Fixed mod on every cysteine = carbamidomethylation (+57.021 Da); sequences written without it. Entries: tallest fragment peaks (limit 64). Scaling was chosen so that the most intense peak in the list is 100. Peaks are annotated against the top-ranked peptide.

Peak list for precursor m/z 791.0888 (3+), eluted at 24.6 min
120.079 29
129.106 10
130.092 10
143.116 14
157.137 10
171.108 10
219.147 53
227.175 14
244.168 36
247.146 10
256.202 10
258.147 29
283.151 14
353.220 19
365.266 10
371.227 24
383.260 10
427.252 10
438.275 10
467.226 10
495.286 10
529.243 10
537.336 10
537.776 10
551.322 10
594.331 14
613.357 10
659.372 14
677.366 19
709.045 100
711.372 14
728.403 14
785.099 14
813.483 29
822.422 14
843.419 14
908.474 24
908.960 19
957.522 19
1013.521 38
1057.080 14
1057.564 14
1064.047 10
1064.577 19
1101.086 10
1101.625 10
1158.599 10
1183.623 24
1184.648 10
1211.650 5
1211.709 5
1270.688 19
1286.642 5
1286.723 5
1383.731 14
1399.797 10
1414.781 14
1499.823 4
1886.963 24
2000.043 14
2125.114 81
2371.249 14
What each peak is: y6+ at 659.372 | y10+ at 1158.599 | y12+ at 1399.797 | y17++ at 957.522 | y19+ at 2125.114 | y19+++ at 709.045 | b2+ at 247.146 | b8+ at 843.419 | y9-NH3+ at 1013.521 | a2+ at 219.147 | prec-H2O+++ at 785.099 | prec+ at 2371.249 | internal ELK-H2O at 353.220 | internal ELK at 371.227 | imm(F) at 120.079
Assignment: FVPNANSLELKQEELNVDAIK
Posterior probability: 90%
Alternatives: n/a
Theoretical neutral mass: 2370.2431 Da | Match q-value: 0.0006 | Precursor neutral mass: 2370.245 Da

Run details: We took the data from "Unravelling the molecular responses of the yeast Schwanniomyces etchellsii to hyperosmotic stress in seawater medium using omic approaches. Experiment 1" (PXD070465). The protein sample was treated with trypsin for digestion. These spectra were measured on TripleTOF 6600+.